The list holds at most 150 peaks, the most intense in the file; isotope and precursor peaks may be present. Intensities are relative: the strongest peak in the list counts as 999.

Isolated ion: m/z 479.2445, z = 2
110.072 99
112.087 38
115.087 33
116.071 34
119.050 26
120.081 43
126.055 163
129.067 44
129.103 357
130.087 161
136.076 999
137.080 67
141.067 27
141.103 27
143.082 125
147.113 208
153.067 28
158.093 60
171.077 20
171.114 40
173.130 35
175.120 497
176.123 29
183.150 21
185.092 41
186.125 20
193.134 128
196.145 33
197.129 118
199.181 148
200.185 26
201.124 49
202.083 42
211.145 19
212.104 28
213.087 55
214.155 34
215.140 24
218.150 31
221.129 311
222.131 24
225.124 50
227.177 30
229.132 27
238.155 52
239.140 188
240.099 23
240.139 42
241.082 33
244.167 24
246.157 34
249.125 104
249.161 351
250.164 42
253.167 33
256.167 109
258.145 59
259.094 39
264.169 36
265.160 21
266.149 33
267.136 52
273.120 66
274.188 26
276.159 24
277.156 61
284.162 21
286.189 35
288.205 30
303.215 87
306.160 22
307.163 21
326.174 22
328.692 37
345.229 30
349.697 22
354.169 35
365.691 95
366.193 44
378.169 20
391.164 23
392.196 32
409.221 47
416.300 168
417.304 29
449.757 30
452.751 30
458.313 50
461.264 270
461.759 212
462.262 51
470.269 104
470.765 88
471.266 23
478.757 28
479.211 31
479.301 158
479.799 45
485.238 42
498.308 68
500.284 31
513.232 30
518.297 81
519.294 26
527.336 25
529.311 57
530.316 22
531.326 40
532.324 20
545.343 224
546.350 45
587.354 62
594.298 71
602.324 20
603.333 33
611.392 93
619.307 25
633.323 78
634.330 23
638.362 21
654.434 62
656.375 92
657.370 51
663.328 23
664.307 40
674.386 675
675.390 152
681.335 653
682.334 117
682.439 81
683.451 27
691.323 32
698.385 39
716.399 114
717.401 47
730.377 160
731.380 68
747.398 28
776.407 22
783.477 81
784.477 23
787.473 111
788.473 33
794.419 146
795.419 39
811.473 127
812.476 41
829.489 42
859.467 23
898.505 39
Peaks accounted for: 112.09 (immonium R-NH3) | 136.08 (immonium Y) | 137.08 (immonium Y M+1) | 158.09 (y1-NH3+) | 175.12 (y1+) | 176.12 (y1+ M+1) | 229.13 (y2-NH3+) | 246.16 (y2+) | 249.16 (a2+) | 250.16 (a2+ M+1) | 273.12 (internal SNA) | 277.16 (b2+) | 392.20 (y3-NH3+) | 409.22 (y3+) | 594.30 (y5+) | 663.33 (y6-H2O+) | 664.31 (y6-NH3+) | 681.34 (y6+) | 682.33 (y6+ M+1) | 776.41 (y7-H2O+) | 794.42 (y7+) | 795.42 (y7+ M+1)
Sequence: YLSNAYAR
ID confidence: 99%
Could also be: none found
Monoisotopic mass: 956.4716 Da
Intensity explained: 29%
Bonds covered: 6 of 7
Taxon: Homo sapiens
Observed mass: 956.474 Da
Order not fixed by the main ion series: N4-A5

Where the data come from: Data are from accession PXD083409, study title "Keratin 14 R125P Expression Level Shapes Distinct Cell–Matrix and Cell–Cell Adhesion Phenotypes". Species of origin: Homo sapiens. Conditions of this sample: material: integrin adhesion complexes from keratinocytes; time: 72 h culture; extract: DTBP-crosslinked integrin adhesion complex isolation, in-gel trypsin digestion. The proteins had been digested by trypsin. Acquisition instrument: Q Exactive HF.